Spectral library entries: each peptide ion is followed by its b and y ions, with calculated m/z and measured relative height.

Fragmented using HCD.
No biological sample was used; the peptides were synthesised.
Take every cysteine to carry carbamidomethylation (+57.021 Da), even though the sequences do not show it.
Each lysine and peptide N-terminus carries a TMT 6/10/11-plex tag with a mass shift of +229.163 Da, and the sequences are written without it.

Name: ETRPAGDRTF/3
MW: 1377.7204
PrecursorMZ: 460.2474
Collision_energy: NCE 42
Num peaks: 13
166.086 41 y1
267.134 14 y2
308.684 37 b3^2
359.213 91 b1
382.190 12 y7^2
392.729 7 b5^2
421.240 11 b6^2
423.235 34 y3
478.754 100 b7^2
510.765 21 y9^2
595.283 41 y5
666.321 54 y6
763.373 71 y7

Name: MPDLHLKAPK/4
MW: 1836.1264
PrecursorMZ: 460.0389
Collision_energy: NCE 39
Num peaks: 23
237.168 2 y2^2
361.211 31 b1
376.276 18 y1
384.594 18 y6^3
412.220 16 b5^2
422.288 5 y7^3
431.930 8 b7^3
451.315 69 y4^2
455.609 2 b8^3
458.263 2 b2
468.762 2 b6^2
473.328 58 y2
492.982 2 y9^3
507.857 91 y5^2
544.366 17 y3
573.290 100 b3
576.387 18 y6^2
632.929 1 y7^2
647.391 2 b7^2
686.374 42 b4
690.442 1 y8^2
738.969 1 y9^2
823.433 2 b5

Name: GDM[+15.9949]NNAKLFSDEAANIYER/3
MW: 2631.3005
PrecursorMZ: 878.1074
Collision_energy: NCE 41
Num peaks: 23
175.119 100 y1
287.192 20 b1
304.162 11 y2
402.219 82 b2
467.225 22 y3
580.309 12 y4
603.321 11 b7^2
659.863 5 b8^2
663.297 3 b4
694.352 11 y5
714.344 12 y12^2
765.389 9 y6
834.427 5 b11^2
836.426 28 y7
848.377 3 b6
898.948 5 b12^2
928.491 4 y14^2
965.469 49 y8
985.513 10 y15^2
1080.496 11 y9
1167.528 17 y10
1314.596 19 y11
1427.680 10 y12

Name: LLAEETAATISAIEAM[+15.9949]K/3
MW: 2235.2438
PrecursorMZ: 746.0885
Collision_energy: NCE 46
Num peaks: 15
297.678 3 y3^2
343.254 51 b1
376.276 86 y1
456.338 49 b2
523.311 10 y2
527.375 80 b3
594.348 14 y3
640.360 3 y10^2
656.418 100 b4
723.391 9 y4
785.461 93 b5
886.508 63 b6
957.545 39 b7
1028.583 26 b8
1129.630 7 b9

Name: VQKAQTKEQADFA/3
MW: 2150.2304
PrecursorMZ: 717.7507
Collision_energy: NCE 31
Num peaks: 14
237.123 40 y2
329.239 80 b1
407.781 60 b3^2
443.300 40 b4^2
457.297 20 b2
507.329 100 b5^2
557.853 40 b6^2
736.482 40 b7^2
801.003 40 b8^2
865.032 20 b9^2
900.551 40 b10^2
912.007 80 y12^2
958.064 40 b11^2
1138.594 20 y8